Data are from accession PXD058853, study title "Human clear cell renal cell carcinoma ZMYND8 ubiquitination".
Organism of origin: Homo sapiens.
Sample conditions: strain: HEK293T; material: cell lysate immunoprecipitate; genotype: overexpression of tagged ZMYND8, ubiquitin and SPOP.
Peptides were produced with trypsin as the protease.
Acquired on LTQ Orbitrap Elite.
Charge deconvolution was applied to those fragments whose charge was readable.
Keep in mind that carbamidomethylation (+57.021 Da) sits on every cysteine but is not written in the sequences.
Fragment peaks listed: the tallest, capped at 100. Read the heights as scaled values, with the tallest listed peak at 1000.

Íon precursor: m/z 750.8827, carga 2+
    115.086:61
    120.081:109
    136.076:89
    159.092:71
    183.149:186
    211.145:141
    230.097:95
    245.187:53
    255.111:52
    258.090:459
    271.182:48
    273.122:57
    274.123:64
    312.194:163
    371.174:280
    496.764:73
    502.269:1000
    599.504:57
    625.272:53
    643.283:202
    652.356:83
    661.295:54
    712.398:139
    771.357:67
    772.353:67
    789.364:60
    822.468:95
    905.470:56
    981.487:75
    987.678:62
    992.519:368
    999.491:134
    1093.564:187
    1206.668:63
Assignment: GSQMGTVQPIPCLL, 85%
PTMs: only the fixed ones
Molecular formula: C64H109N17O20S2
Calculated monoisotopic mass: 1499.7476 Da
Mass error: +2.1 ppm
Explained intensity: 45%
Cleavages seen: 5 of 13
Protein match: Constitutive coactivator of PPAR-gamma-like protein 1 (FAM120A, Q9NZB2)
Organism: Homo sapiens
Neutral mass: 1499.751 Da
Peptide ends: one end was not made by the enzyme
Order not fixed by the main ion series: G1-Q3, M4-V7, P9-I10, P11-C12
Fragment matches:
  245.187 y2
  502.269 y4
  712.398 y6
  273.122 b3
  661.295 b7
  789.364 b8
  999.491 b10
  255.111 b3-H2O
  643.283 b7-H2O
  771.357 b8-H2O
  981.487 b10-H2O
  371.174 int IPC